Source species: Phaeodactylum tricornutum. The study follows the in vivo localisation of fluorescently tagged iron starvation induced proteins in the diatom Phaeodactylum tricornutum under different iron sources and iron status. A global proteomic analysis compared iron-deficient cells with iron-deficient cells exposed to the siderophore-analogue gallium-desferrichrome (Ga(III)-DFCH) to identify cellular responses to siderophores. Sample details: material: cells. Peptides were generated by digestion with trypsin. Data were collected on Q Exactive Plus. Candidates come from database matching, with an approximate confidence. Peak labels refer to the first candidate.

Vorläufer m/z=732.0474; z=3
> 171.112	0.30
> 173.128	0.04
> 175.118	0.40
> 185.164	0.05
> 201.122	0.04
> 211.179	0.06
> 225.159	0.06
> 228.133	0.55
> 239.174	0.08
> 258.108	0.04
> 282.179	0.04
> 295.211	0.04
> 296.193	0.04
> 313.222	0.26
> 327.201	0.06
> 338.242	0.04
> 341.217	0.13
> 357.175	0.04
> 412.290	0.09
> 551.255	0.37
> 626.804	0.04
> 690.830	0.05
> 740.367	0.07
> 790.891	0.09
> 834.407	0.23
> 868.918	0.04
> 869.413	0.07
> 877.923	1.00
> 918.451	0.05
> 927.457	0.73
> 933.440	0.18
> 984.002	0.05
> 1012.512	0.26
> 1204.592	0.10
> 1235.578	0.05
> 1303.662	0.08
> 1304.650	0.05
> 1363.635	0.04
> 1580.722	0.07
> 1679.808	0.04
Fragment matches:
* 171.112 = b2+
* 173.128 = TV-CO internal
* 175.118 = y1+
* 201.122 = TV internal
* 228.133 = b3+
* 313.222 = a4+
* 341.217 = b4+
* 551.255 = y4+
* 626.804 = y10++
* 690.830 = y11++
* 740.367 = y12++
* 790.891 = y13++
* 834.407 = y14++
* 868.918 = y15-H2O++
* 869.413 = y15-NH3++
* 877.923 = y15++
* 918.451 = y16-H2O++
* 927.457 = y16++
* 933.440 = y8+
* 984.002 = y17++
* 1012.512 = y18++
* 1235.578 = y10-NH3+
* 1363.635 = y11-NH3+
Match: GLGLVSSTVQYRPVADNFDR
How sure: 0.99
Mods: none; Error: +1.2 ppm; Share of listed intensity explained: 84%; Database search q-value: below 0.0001; Protein match: Plastid lipid-associated protein/fibrillin conserved domain-containing protein (PHATRDRAFT_33731, B7FTP9)